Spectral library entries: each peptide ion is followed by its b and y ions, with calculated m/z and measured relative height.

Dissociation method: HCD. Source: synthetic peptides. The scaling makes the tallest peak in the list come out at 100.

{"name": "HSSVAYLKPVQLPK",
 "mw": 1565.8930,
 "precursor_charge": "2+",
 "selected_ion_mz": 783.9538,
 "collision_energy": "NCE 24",
 "peaks": [[147.113, 28.0, "y1"], [225.098, 57.5, "b2"], [244.166, 100.0, "y2"], [312.130, 13.4, "b3"], [357.250, 27.8, "y3"], [411.199, 28.6, "b4"], [482.236, 39.2, "b5"], [645.299, 55.8, "b6"], [662.375, 48.0, "b12^2"], [671.908, 36.1, "y12^2"], [681.429, 61.7, "y6"], [710.901, 12.3, "b13^2"], [715.424, 67.7, "y13^2"], [758.383, 43.3, "b7"], [809.524, 46.9, "y7"], [886.478, 34.7, "b8"], [922.608, 18.6, "y8"], [1085.672, 36.6, "y9"], [1156.709, 53.3, "y10"], [1210.658, 17.8, "b11"], [1255.777, 10.7, "y11"], [1323.742, 87.2, "b12"], [1342.809, 39.8, "y12"], [1429.841, 14.9, "y13"]]}

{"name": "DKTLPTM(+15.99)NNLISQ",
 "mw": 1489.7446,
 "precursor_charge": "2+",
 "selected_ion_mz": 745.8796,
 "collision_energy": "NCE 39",
 "peaks": [[147.076, 65.5, "y1"], [234.108, 100.0, "y2"], [244.129, 17.3, "b2"], [345.177, 13.8, "b3"], [347.193, 1.9, "y3"], [402.202, 0.8, "b7^2"], [458.261, 22.2, "b4"], [516.245, 2.7, "b9^2"], [656.361, 1.5, "b6"], [803.397, 2.6, "b7"], [917.440, 2.7, "b8"], [1031.483, 10.0, "b9"], [1144.567, 2.8, "b10"]]}

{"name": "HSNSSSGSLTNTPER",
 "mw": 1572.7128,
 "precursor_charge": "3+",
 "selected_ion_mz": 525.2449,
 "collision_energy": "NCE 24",
 "peaks": [[359.180, 15.1, "y6^2"], [372.649, 20.8, "b8^2"], [401.214, 53.9, "y3"], [415.722, 12.8, "y7^2"], [479.715, 42.1, "b10^2"], [502.262, 38.1, "y4"], [587.260, 19.5, "b12^2"], [600.237, 8.6, "b6"], [616.305, 85.9, "y5"], [717.353, 100.0, "y6"], [744.291, 68.2, "b8"], [830.437, 10.3, "y7"], [857.375, 40.6, "b9"]]}

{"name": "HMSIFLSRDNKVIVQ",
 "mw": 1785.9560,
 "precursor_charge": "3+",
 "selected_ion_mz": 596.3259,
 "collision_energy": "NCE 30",
 "peaks": [[147.076, 100.0, "y1"], [246.145, 24.9, "y2"], [269.107, 25.9, "b2"], [356.139, 1.8, "b3"], [469.223, 2.3, "b4"], [601.293, 4.8, "b10^2"], [616.291, 3.5, "b5"], [665.340, 19.7, "b11^2"], [714.874, 24.0, "b12^2"], [759.936, 13.4, "y13^2"], [771.417, 23.8, "b13^2"], [820.951, 13.9, "b14^2"], [825.456, 13.1, "y14^2"]]}

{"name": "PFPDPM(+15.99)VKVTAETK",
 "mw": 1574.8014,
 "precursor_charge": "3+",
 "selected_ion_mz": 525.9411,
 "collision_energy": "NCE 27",
 "peaks": [[147.113, 4.7, "y1"], [245.128, 27.8, "b2"], [248.160, 10.3, "y2"], [377.203, 0.4, "y3"], [448.240, 0.9, "y4"], [457.208, 4.2, "b4"], [511.781, 0.5, "y9^2"], [549.288, 2.1, "y5"], [560.308, 73.9, "y10^2"], [600.310, 0.3, "b11^2"], [617.821, 5.0, "y11^2"], [648.356, 3.5, "y6"], [664.831, 0.8, "b12^2"], [666.347, 100.0, "y12^2"], [715.355, 0.4, "b13^2"], [739.882, 13.0, "y13^2"], [776.451, 2.0, "y7"], [800.365, 0.8, "b7"], [875.520, 1.4, "y8"], [1022.555, 0.4, "y9"], [1119.608, 1.6, "y10"]]}

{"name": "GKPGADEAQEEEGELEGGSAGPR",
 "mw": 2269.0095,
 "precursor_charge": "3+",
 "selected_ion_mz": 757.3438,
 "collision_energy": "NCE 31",
 "peaks": [[175.119, 2.6, "y1"], [186.124, 28.2, "b2"], [272.172, 4.1, "y2"], [283.176, 1.1, "b3"], [301.156, 5.1, "y7^2"], [328.156, 0.5, "b7^2"], [329.193, 13.9, "y3"], [340.198, 0.7, "b4"], [400.230, 8.9, "y4"], [411.235, 1.2, "b5"], [422.220, 4.4, "y9^2"], [427.704, 1.5, "b9^2"], [487.262, 6.2, "y5"], [492.225, 2.1, "b10^2"], [526.262, 3.2, "b6"], [544.284, 17.9, "y6"], [556.746, 2.4, "b11^2"], [601.305, 100.0, "y7"], [621.268, 2.5, "b12^2"], [649.778, 2.7, "b13^2"], [655.305, 4.8, "b7"], [714.300, 4.6, "b14^2"], [726.342, 5.8, "b8"], [730.348, 77.8, "y8"], [770.842, 1.4, "b15^2"], [843.432, 38.9, "y9"], [854.400, 10.2, "b9"], [972.474, 6.8, "y10"], [983.443, 7.8, "b10"], [1029.496, 21.1, "y11"], [1042.954, 2.8, "y21^2"], [1112.485, 8.2, "b11"], [1158.539, 8.4, "y12"], [1241.528, 5.2, "b12"], [1287.581, 3.3, "y13"], [1298.550, 3.2, "b13"], [1416.624, 0.9, "y14"], [1427.592, 7.5, "b14"]]}

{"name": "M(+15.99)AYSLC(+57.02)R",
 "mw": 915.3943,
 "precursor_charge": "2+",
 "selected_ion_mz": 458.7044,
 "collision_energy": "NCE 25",
 "peaks": [[175.119, 5.9, "y1"], [219.080, 37.0, "b2"], [268.136, 0.4, "y4^2"], [335.150, 14.9, "y2"], [349.668, 5.7, "y5^2"], [382.143, 24.4, "b3"], [448.234, 20.0, "y3"], [469.175, 2.1, "b4"], [535.266, 79.2, "y4"], [698.329, 100.0, "y5"], [742.290, 0.4, "b6"], [769.366, 26.7, "y6"]]}